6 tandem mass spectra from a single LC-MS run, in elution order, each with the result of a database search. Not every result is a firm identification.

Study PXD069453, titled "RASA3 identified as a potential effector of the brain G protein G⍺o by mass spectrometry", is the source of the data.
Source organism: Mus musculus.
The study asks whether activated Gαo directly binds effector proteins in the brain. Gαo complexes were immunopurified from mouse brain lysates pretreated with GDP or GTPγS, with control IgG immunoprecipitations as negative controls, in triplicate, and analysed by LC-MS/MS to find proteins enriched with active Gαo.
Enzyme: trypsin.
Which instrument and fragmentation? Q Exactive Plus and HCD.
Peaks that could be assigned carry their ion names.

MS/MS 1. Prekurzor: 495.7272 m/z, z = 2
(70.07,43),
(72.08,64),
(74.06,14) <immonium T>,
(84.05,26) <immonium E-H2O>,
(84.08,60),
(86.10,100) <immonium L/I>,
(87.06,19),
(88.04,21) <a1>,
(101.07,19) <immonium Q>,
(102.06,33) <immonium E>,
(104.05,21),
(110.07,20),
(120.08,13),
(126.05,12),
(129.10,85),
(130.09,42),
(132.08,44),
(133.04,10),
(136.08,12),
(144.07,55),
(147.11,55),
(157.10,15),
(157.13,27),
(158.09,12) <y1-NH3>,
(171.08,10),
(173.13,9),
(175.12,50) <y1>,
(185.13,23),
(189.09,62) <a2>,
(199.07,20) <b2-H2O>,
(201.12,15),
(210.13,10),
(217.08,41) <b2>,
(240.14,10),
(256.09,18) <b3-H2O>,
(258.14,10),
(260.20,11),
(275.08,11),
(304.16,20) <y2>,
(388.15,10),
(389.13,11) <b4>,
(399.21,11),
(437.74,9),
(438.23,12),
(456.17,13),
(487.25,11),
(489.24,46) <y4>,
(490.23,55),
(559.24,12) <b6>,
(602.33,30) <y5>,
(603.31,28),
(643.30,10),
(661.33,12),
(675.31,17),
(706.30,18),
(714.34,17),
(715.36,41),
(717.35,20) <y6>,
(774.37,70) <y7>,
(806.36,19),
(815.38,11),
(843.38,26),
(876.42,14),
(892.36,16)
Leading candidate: DTGN(+0.98)IGQER
Chance of being right: 60%
Not ruled out: DTGNIGQ(+0.98)ER, 35%
Positional isomers that this scan does not fully resolve.
Source protein: Spectrin beta chain, non-erythrocytic 1 (Sptbn1, Q62261); Position in protein: 1746-1754

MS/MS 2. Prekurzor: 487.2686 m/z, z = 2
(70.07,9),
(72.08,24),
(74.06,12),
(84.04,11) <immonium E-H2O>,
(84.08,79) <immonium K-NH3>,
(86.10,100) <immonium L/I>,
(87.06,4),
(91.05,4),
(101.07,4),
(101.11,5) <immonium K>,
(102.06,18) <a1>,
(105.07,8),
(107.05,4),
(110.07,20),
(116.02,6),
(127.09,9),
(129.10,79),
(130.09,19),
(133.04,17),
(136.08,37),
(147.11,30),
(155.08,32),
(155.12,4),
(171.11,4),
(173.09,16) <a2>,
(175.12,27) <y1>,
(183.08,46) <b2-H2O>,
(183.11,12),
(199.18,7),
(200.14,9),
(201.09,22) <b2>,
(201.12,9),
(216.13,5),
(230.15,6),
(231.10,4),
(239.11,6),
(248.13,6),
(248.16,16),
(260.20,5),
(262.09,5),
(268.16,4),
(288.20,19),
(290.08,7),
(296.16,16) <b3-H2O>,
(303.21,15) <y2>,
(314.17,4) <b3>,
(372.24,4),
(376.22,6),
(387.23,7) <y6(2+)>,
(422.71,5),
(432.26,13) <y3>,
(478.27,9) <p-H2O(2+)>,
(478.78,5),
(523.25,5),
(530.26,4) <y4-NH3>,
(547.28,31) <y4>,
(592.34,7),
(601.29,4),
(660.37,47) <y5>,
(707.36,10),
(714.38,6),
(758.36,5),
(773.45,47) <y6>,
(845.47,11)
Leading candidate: (+42.01)-SALLDEKR
Chance of being right: 80%
Not ruled out: n/a

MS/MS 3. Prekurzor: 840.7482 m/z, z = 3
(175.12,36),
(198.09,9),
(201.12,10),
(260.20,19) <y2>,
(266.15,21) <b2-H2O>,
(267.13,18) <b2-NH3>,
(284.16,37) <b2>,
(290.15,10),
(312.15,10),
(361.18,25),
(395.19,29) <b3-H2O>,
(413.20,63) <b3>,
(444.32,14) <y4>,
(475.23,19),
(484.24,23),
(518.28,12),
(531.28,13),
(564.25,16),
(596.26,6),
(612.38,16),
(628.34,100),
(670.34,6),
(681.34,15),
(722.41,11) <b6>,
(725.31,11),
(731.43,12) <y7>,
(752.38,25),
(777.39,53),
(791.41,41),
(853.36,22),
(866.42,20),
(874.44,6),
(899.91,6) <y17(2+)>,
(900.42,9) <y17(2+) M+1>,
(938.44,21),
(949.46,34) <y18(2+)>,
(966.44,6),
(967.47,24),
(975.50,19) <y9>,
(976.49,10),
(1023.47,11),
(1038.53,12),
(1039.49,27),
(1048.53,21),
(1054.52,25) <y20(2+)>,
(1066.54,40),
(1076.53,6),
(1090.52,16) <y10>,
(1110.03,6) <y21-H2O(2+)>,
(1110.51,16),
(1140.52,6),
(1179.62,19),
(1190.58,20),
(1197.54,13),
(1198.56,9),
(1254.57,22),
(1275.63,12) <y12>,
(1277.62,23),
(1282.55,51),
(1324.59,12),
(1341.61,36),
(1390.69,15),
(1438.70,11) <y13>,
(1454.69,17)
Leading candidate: (+26.02)-EKEPIVGSTDYGKDEDSAEALLK
Chance of being right: 70%
Not ruled out: n/a

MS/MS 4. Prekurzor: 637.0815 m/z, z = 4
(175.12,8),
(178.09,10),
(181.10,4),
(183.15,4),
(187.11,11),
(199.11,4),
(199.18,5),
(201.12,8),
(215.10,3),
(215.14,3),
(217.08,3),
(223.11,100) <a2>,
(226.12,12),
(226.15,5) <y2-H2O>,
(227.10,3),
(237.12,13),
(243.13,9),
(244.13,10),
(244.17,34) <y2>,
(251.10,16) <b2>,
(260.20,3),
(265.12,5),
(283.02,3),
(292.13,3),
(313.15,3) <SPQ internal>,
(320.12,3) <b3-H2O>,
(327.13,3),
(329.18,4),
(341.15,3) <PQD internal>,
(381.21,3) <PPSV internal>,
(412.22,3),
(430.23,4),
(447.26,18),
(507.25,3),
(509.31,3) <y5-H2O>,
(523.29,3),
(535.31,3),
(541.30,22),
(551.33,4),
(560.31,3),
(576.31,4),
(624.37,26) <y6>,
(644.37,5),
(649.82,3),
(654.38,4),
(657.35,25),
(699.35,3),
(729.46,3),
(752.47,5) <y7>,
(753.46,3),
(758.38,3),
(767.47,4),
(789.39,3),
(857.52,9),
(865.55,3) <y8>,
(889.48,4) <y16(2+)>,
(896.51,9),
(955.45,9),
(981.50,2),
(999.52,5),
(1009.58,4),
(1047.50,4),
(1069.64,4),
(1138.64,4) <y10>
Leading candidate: SYSVDKSPQDEGLC(+57.02)LLKPPSVPK isolated at M+1
Chance of being right: 90%
Not ruled out: n/a
Formula: C112H182N28O37S; Calculated monoisotopic mass: 2543.2941 Da; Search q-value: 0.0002; Source protein: [F-actin]-monooxygenase MICAL3 (Mical3, Q8CJ19); Position in protein: 1363-1385; Residues the ladder does not order: S1-Y2, S3-S7, P8-L13, C14-L15, P18-V21, P22-K23

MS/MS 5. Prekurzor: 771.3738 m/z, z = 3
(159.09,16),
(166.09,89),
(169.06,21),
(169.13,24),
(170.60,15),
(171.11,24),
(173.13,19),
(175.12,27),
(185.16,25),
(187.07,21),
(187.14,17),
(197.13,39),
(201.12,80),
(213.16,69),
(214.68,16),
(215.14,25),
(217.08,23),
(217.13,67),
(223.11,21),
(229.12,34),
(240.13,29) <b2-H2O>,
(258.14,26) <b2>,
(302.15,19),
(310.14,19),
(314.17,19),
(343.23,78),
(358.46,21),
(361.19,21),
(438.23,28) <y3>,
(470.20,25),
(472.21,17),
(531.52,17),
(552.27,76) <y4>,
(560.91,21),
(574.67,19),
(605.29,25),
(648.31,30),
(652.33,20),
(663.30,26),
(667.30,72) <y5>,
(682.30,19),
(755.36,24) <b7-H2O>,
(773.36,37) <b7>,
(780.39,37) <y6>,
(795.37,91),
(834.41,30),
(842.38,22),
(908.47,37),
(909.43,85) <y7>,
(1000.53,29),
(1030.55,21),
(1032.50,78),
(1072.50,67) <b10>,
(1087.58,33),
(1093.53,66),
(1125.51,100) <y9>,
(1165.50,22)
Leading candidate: EKEISADLADLSEELDNYQK isolated at M+2
Chance of being right: 90%
Not ruled out: n/a
Formula: C98H156N24O40; Calculated monoisotopic mass: 2309.0911 Da; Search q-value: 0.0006; Source protein: Neuropilin and tolloid-like protein 2 (Neto2, Q8BNJ6); Position in protein: 405-424; Residues the ladder does not order: E1-K2, E3-D7, L8-D10, S12-E13, Y18-K20

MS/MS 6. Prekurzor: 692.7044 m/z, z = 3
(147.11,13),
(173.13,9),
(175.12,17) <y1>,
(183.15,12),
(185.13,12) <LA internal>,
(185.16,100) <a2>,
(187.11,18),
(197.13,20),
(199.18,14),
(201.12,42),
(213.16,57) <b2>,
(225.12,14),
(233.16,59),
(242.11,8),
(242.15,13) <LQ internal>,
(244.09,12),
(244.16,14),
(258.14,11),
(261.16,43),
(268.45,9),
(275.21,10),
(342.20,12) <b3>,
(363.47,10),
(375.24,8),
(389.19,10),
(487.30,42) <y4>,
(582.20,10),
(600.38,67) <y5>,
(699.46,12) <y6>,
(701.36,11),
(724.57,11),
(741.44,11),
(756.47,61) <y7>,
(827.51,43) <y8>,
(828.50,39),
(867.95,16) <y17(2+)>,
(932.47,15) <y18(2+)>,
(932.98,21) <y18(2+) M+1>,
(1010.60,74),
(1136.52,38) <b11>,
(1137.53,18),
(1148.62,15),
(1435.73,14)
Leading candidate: VIESTQGLGNDLAGVLALQR with a sodium ion in place of a proton (+21.982 Da) (unlocalised)
Chance of being right: 40%
Not ruled out: n/a